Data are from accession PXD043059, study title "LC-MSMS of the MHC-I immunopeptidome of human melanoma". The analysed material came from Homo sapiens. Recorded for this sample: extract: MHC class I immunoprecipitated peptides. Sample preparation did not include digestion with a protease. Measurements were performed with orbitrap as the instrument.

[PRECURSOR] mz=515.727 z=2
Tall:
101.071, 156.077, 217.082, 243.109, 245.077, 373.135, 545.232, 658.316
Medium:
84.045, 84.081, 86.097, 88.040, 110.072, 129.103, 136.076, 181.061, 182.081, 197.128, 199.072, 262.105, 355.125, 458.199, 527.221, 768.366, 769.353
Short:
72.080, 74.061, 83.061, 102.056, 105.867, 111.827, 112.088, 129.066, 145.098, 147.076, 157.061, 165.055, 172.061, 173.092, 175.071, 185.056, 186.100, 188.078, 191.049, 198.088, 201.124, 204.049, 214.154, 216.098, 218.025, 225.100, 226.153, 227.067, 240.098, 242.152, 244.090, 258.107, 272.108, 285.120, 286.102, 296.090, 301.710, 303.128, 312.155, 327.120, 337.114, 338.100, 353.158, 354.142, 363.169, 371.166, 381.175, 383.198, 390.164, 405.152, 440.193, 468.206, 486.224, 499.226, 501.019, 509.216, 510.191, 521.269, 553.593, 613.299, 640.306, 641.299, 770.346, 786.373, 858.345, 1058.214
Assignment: DEQLSSQSH (99%)
Modified residues: none
Molecular formula: C40H63N13O19
Calculated monoisotopic mass: 1029.4363 Da
Explained intensity: 76%
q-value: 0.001
Protein match: Cytoplasmic dynein 1 heavy chain 1 (DYNC1H1, Q14204)
Neutral mass: 1029.439 Da
Fragment assignments:
84.045  Imm-E-H2O
86.097  Imm-L/I
88.040  a1
101.071  Imm-Q
102.056  Imm-E
110.072  Imm-H
147.076  SS-CO internal
156.077  y1
157.061  SS-H2O internal
175.071  SS internal
198.088  SQ-H2O internal
201.124  LS internal
214.154  QL-CO internal
216.098  SQ internal
217.082  a2
225.100  y2-H2O
227.067  b2-H2O
240.098  EQ-H2O internal
242.152  QL internal
243.109  y2
245.077  b2
258.107  EQ internal
285.120  SSQ-H2O internal
303.128  SSQ internal
353.158  y3-H2O
354.142  y3-NH3
355.125  b3-H2O
371.166  y3
373.135  b3
390.164  SSQS internal
440.193  y4-H2O
458.199  y4
468.206  b4-H2O
486.224  b4
527.221  y5-H2O
545.232  y5
640.306  y6-H2O
658.316  y6
768.366  y7-H2O
769.353  y7-NH3
786.373  y7
858.345  b8-NH3